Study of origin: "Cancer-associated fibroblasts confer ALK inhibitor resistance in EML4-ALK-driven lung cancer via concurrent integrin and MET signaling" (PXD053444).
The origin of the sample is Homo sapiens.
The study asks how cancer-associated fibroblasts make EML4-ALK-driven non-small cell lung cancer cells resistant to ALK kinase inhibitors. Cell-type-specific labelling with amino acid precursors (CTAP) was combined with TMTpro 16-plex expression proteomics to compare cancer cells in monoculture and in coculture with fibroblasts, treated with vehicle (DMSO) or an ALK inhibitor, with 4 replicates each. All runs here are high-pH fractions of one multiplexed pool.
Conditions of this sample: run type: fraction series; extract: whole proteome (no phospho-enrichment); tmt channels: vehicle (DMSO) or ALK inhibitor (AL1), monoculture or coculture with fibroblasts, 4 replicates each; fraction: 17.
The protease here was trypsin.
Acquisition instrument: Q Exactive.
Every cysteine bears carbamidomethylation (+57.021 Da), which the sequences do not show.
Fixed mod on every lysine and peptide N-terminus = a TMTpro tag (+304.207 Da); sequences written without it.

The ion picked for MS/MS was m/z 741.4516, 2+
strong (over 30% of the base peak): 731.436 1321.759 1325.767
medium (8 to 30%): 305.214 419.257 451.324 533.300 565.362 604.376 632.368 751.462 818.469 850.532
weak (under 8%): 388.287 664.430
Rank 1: NNVVSVNK
ID confidence: very high
Modifications: only the fixed ones
Molecular formula: C52[13C]14H114N14[15N]4O19
Precursor mass error: +1.9 ppm
Bond coverage: 7 of 7
Protein match: Transforming growth factor-beta-induced protein ig-h3 (TGFBI, Q15582)
Protein's organism: Homo sapiens
What each peak is: 305.214 whole tag | 419.257 b1+ | 451.324 y1+ | 533.300 b2+ | 565.362 y2+ | 604.376 a3+ | 632.368 b3+ | 664.430 y3+ | 731.436 b4+ | 751.462 y4+ | 818.469 b5+ | 850.532 y5+